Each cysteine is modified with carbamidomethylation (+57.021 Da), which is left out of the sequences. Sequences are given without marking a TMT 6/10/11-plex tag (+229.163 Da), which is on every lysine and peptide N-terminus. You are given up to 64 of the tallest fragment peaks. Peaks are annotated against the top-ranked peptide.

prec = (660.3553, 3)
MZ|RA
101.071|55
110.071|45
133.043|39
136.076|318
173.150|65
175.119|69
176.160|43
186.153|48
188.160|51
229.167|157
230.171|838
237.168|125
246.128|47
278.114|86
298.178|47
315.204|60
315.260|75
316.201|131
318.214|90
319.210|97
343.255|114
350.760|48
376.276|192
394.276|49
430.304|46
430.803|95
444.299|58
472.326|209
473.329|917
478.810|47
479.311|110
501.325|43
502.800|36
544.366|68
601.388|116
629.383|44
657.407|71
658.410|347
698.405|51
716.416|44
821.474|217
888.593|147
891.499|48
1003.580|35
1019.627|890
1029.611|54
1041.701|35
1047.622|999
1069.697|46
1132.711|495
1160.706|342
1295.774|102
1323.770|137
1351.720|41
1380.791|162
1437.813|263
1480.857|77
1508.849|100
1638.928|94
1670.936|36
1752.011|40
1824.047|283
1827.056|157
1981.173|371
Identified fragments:
* 175.119 = y1 +R
* 343.255 = b1 +L
* 501.325 = b3 +SA
* 629.383 = b4 +Q
* 716.416 = b5 +S
* 698.405 = b5-H2O
* 315.260 = a1
* 473.329 = a3
* 601.388 = a4
* 101.071 = Imm-Q
* 136.076 = Imm-Y
* 230.171 = intact tag
Interpretation: LSAQSAQYSQQLQAAR
Conf.: probable, 90%
Also possible: none
PTMs: only the fixed ones; Mass error: +0.3 ppm; Share of listed intensity explained: 26%; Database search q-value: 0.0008; Protein: F-BAR and double SH3 domains protein 1 (FCHSD1, Q86WN1); Taxon: Homo sapiens; Precursor neutral mass: 1978.044 Da; Residues whose order the peaks leave open: S2-A3, A6-A15

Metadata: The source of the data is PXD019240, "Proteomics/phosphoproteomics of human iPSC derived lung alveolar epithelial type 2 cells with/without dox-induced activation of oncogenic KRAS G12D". organism=Homo sapiens. Conditions of this sample: strain: iPSC line with NKX2-1 GFP and SFTPC tdTomato reporters; material: iPSC-derived alveolar epithelial type 2 cells; genotype: doxycycline-inducible KRAS G12D in AAVS1; extract: whole proteome; tmt mix: doxycycline vs vehicle. Peptides were produced with trypsin as the protease. Instrument for these spectra: Q Exactive HF-X. Note that fragments of known charge are reported as if singly charged.